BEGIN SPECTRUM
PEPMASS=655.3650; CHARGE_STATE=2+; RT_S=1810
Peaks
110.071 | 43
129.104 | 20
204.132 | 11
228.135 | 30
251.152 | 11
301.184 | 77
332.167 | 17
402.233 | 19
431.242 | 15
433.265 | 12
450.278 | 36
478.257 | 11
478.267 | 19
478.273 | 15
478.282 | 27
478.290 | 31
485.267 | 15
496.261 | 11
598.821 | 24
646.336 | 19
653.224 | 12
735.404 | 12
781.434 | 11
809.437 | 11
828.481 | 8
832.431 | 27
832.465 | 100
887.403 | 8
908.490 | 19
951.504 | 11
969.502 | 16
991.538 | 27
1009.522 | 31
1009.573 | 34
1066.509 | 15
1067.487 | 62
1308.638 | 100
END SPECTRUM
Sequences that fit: {"INLHPSFVTPGK": 0.99}
Mods: none | Elemental formula: C61H96N16O16 | Precursor error: -2.7 ppm | Matched intensity: 54% | Cleavages seen: 9 of 11 | Species: Mus musculus | Neutral mass: 1308.715 Da
Ions assigned: imm. H = 110.071; y(2) = 204.132; b(2) = 228.135; y(3) = 301.184; y(4) = 402.233; a(4) = 450.278; b(4) = 478.273; y(9)²⁺ = 485.267; b(9)-H2O²⁺ = 496.261; y(11)²⁺ = 598.821; y(7) = 735.404; a(7) = 781.434; b(7) = 809.437; y(8) = 832.465; b(8) = 908.490; y(9)-H2O = 951.504; y(9) = 969.502; b(9)-H2O = 991.538; b(9) = 1009.522

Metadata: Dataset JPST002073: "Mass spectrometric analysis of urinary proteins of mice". The sample originates from Mus musculus. Sample conditions: material: urine. Digestion was done with trypsin. The instrument was TripleTOF 5600.